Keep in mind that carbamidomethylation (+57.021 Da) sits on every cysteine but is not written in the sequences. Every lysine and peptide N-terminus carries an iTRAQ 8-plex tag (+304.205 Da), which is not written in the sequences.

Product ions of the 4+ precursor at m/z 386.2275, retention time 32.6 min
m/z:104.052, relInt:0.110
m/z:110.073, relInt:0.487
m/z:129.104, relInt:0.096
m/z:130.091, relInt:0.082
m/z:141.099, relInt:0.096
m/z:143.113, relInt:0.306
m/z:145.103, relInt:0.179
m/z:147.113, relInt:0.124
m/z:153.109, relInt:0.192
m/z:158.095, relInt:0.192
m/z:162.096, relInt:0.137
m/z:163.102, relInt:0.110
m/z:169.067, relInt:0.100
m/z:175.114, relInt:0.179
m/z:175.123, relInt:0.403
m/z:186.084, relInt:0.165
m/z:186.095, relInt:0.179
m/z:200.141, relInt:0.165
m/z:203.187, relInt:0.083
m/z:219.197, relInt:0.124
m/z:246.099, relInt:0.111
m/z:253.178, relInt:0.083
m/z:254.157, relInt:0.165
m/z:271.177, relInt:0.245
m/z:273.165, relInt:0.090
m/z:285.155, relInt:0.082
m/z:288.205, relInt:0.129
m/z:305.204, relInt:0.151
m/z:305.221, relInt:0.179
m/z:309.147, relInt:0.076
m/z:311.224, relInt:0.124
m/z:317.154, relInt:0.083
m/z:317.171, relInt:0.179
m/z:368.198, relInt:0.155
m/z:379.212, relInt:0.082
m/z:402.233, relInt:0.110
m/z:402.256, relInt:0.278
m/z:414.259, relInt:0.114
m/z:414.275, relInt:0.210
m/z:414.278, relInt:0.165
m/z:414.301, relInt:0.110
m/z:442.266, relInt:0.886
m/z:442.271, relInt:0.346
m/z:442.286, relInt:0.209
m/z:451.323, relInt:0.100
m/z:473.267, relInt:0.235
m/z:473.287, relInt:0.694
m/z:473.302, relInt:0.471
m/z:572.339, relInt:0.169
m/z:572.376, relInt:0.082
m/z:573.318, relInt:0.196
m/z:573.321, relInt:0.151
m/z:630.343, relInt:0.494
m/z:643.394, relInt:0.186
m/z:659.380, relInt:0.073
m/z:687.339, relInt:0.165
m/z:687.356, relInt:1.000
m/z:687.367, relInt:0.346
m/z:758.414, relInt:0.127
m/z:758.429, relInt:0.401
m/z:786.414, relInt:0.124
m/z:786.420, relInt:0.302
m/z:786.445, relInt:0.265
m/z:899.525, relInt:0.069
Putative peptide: HMGGVLAVANIR
Confidence: almost certain
Modifications: only the fixed ones | Formula: C60[13C]7H116N21[15N]O17S | Monoisotopic mass: 1540.8815 Da | Explained intensity: 40% | From protein: Prolyl endopeptidase (PREP, A0ABI7VX42) | Organism: Felis catus | Residues the ladder does not order: A7-V8
Fragment assignments: 104.052 -> imm M, 110.073 -> imm H, 158.095 -> y1-NH3, 175.123 -> y1, 271.177 -> y2-NH3, 285.155 -> int. VAN, 288.205 -> y2, 402.256 -> y3, 414.278 -> a1, 442.271 -> b1, 473.287 -> y4, 573.318 -> b2, 630.343 -> b3, 643.394 -> y6, 687.356 -> b4, 786.420 -> b5, 899.525 -> b6

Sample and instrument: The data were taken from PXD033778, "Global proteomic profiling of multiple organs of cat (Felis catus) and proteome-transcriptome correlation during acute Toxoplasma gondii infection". Origin (species): Felis catus. Conditions of this sample: time: 7 days post-infection. Peptides were generated by digestion with trypsin. MS/MS acquired on TripleTOF 5600.